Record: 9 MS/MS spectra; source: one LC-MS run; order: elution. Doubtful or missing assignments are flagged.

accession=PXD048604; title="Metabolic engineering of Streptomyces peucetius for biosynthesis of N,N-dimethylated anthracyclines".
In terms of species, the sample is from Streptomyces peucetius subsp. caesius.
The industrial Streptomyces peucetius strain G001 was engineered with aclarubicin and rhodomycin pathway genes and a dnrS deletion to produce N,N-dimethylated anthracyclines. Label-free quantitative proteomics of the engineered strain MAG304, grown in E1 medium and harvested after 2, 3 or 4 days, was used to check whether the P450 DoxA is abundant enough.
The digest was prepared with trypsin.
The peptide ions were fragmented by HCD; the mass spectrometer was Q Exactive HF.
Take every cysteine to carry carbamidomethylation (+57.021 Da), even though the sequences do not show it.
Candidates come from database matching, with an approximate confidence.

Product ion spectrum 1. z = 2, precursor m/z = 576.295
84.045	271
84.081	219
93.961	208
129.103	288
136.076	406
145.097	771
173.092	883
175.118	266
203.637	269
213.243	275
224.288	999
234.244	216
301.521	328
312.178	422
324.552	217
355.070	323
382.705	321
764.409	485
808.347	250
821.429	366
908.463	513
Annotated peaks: {"y1 +R": 175.12, "y7": 764.41, "y7(2+)": 382.71, "y8 +G": 821.43, "y9 +S": 908.46, "b2 +TA": 173.09, "a2": 145.10, "imm. K-NH3": 84.08, "imm. Y": 136.08}
Call: TAASGPYSGGKR - high, 90%
Intensity explained: 51%
Cleavages seen: 5 of 11
Species: Streptomyces peucetius
Residues whose order the peaks leave open: T1-A2, P6-K11

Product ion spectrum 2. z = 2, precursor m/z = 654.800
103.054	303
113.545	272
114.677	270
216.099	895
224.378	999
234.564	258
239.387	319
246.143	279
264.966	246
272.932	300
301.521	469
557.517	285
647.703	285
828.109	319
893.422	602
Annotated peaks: {"b2 +TN": 216.10}
Call: TNFTQSEYYR - very low, 30%; another sequence or form - moderate, 70%

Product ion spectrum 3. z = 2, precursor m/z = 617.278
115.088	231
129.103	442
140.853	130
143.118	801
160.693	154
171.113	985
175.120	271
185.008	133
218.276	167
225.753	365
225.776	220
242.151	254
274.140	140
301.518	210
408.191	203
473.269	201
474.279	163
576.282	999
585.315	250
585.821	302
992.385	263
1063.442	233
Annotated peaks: {"y3 +CTK": 408.19, "y5 +PA": 576.28, "y10": 1063.44, "b2 +VA": 171.11, "b3 +A": 242.15, "y1-H2O": 129.10, "a2": 143.12}
Call: VAAGEDDPACTK - moderate, 80%; another sequence or form - very low, 20%

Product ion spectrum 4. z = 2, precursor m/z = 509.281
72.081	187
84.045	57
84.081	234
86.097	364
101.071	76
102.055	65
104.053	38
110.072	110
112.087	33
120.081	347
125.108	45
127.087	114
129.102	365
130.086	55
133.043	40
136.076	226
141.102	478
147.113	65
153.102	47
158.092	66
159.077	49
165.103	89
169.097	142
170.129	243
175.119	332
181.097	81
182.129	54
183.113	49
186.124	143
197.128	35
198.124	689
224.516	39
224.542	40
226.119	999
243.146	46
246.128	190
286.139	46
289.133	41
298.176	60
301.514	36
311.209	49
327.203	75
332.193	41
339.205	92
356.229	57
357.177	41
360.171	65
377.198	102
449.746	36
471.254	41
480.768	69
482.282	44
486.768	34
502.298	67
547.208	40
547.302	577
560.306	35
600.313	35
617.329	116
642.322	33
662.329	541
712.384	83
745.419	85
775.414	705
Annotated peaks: {"y1 +R": 175.12, "y5": 662.33, "y6 +I": 775.41, "y8(2+) +KG": 480.77, "b2 +GK": 186.12, "b3 +G": 243.15, "b4 +I": 356.23, "y1-NH3": 158.09, "b2-NH3": 169.10, "b3-NH3": 226.12, "b4-NH3": 339.21, "imm. E-H2O": 84.05, "imm. K-NH3": 84.08, "imm. L/I": 86.10, "imm. E": 102.06, "imm. R-NH3": 112.09}
Call: GKGITAEWR - low, 45%; another sequence or form - low, 55%

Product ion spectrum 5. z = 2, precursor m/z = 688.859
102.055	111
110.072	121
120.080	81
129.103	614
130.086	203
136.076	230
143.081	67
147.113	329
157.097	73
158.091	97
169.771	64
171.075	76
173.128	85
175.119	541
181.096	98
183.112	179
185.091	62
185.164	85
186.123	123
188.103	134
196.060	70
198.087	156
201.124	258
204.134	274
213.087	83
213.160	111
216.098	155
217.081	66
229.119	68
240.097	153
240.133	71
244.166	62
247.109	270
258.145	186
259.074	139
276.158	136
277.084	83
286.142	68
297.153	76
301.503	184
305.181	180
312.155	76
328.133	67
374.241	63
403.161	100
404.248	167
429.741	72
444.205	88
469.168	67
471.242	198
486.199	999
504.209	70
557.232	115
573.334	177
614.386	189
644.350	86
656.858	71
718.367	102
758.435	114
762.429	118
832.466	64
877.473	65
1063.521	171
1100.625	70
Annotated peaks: none made
Call: none found

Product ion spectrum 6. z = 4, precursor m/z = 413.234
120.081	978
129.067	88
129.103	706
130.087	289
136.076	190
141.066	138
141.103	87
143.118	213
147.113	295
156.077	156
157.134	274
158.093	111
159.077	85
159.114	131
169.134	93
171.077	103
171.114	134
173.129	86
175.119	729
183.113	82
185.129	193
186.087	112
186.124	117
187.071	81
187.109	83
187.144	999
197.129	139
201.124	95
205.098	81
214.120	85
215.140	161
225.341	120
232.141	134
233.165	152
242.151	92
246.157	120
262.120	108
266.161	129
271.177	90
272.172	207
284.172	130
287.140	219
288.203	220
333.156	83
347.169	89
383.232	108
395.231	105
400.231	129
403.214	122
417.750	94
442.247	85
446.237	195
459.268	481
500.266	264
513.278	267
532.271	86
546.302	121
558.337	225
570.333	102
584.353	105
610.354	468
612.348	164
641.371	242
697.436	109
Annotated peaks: {"y1 +K": 147.11, "y2 +H": 284.17, "y6": 697.44, "y7(2+) +H": 417.75, "y10(2+) +GEA": 546.30, "b5": 446.24, "y1-H2O": 129.10, "y1-NH3": 130.09, "y2-H2O": 266.16, "a2": 233.17, "imm. F": 120.08}
Call: IFGGALGEAHATKIHK - high, 90%
Intensity explained: 26%
Cleavages seen: 6 of 15
Residues whose order the peaks leave open: I1-A5, G7-A9, A11-I14

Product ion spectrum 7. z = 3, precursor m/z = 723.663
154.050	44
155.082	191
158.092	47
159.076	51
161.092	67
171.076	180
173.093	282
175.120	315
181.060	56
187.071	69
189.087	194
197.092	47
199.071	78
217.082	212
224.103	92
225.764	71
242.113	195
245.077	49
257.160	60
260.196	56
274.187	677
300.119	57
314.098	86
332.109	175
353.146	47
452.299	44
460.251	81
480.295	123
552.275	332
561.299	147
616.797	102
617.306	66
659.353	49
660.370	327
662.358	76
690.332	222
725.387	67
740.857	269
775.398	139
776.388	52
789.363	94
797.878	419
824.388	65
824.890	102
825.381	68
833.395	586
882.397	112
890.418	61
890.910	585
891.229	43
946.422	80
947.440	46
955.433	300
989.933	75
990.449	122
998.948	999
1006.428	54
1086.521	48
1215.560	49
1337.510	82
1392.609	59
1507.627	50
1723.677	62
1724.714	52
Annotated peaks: none made
Call: no reliable match

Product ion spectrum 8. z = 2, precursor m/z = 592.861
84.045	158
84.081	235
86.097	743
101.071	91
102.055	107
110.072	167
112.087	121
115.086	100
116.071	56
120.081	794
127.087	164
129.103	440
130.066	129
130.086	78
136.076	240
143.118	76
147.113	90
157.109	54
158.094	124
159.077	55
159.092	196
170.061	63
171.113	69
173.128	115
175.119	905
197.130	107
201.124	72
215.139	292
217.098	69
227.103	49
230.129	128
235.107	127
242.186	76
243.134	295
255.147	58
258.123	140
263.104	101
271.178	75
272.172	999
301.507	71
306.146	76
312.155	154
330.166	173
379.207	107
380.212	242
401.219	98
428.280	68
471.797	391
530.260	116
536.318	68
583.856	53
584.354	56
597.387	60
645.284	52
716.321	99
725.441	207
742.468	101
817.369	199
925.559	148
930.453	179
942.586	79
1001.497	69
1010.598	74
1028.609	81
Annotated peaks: {"y1 +R": 175.12, "y7": 742.47, "y8(2+) +L": 428.28, "y9 +S": 942.59, "y9(2+)": 471.80, "y10(2+) +E": 536.32, "b2 +LE": 243.13, "b3 +S": 330.17, "b10": 1010.60, "y1-H2O": 157.11, "y1-NH3": 158.09, "y5-NH3": 597.39, "y7-NH3": 725.44, "y9-NH3": 925.56, "b3-H2O": 312.16, "a2": 215.14, "p-H2O(2+)": 583.86, "imm. E-H2O": 84.05, "imm. L/I": 86.10, "imm. E": 102.06, "imm. R-NH3": 112.09, "p-H2O(2+) M+1": 584.35}
Call: LESLGAAVLRR - high, 90%
Intensity explained: 40%
Cleavages seen: 5 of 10
Residues whose order the peaks leave open: G5-R10

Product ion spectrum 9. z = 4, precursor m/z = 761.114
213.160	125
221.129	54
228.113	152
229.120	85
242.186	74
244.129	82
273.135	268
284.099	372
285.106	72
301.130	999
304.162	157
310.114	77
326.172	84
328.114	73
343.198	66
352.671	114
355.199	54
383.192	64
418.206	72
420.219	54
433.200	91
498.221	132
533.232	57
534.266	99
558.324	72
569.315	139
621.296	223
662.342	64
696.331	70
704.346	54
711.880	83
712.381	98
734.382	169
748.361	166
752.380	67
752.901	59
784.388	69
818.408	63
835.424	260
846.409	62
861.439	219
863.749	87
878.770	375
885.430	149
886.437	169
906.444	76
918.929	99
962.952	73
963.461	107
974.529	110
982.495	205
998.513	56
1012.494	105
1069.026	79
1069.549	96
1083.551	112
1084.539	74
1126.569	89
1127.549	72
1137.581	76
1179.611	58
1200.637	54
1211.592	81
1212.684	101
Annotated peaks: none made
Call: unassigned
Seems to contain ions of: ANKITPDELSGATFTISNTGSR, charge 3, m/z 760.72; its peaks: y4 420.22, y5 534.27, y6 621.30, y7 734.38, y8 835.42, y9 982.50, b10 1069.55, b11 1126.57